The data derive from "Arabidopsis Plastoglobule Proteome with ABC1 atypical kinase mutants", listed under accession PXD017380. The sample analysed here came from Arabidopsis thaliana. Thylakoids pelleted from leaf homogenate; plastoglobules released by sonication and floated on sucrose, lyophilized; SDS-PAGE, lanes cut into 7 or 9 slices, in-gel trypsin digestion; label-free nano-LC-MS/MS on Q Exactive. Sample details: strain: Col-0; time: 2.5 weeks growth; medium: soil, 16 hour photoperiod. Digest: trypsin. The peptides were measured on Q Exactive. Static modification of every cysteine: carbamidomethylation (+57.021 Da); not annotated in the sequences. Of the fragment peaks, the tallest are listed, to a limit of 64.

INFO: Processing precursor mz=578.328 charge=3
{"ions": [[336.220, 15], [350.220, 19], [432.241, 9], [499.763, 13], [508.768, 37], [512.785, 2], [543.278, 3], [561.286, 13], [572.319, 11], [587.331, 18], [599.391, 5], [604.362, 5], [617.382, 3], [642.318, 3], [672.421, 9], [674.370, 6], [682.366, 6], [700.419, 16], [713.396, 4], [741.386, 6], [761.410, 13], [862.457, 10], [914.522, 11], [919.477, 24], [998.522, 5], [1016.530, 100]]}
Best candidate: QKLPHLPGTSIEGVEK (prob. 0.99)
Monoisotopic mass: 1731.9519 Da | Bonds covered: 9 of 15 | Order not fixed by the main ion series: Q1-L3, P4-H5, G13-K16
Identified fragments: {"432.241": "y4", "561.286": "y5", "674.370": "y6", "761.410": "y7", "862.457": "y8", "919.477": "y9", "1016.530": "y10", "508.768": "y10^2", "682.366": "y13^2", "604.362": "b5", "543.278": "y5-H2O", "998.522": "y10-H2O", "499.763": "y10-H2O^2", "587.331": "b5-NH3", "700.419": "b6-NH3", "350.220": "b6-H2O^2", "572.319": "prec-H2O^3"}